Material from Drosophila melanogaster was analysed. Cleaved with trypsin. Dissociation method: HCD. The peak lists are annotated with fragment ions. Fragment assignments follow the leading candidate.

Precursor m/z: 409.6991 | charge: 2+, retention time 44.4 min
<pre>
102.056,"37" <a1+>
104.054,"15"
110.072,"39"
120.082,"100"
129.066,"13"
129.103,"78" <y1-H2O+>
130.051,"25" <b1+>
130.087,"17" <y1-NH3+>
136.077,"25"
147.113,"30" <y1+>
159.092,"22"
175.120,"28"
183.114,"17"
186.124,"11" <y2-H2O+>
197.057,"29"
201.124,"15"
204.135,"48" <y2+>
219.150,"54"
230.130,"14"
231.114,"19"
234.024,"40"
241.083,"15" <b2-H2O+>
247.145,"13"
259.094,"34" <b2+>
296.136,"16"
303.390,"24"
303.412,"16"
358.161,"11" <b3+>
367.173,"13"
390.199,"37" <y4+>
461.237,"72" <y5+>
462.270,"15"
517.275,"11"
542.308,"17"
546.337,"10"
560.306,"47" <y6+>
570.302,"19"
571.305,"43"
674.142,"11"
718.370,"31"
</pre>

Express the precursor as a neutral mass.
It is 817.384 Da, since (m/z − 1.00728) × 2 gives that value.

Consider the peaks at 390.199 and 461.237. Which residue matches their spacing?
The residue mass of alanine (A) is 71.037, which matches the gap of 71.038.

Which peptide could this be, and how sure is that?
(fo)-TEVAGEGK (fairly confident)